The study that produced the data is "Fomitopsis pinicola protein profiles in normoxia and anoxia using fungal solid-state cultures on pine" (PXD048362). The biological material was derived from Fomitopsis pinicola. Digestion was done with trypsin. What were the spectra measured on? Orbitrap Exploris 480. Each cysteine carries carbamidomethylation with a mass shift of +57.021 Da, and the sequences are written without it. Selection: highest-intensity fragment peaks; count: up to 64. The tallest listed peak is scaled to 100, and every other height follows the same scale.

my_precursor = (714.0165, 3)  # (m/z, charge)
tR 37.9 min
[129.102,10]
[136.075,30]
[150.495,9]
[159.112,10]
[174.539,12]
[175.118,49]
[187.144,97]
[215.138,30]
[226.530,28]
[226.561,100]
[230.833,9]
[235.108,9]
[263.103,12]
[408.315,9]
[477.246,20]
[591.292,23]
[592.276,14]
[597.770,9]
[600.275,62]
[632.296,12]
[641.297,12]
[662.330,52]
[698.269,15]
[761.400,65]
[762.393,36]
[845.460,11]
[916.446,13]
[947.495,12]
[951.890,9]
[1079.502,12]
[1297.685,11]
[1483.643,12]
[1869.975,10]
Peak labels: 187.144 a2, 761.400 y7, 662.330 y6, 136.075 Imm-Y, 215.138 b2, 591.292 y5, 477.246 y4, 916.446 b8, 947.495 y9, 1079.502 b9, 129.102 y1-18
Putative peptide: TLNTNKDEYNSVVANGCLK
How sure: very likely, 90%
Modified residues: only the fixed ones | Calculated monoisotopic mass: 2139.0266 Da | Error: +0.5 ppm | Matched intensity: 44% | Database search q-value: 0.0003 | Source protein: NADPH--cytochrome P450 reductase (FOMPIDRAFT_159000, S8EQ94) | Residues: 393-411 | Measured neutral mass: 2139.028 Da | Residues whose order the peaks leave open: T1-L2, N3-E8, S11-V12, G16-K19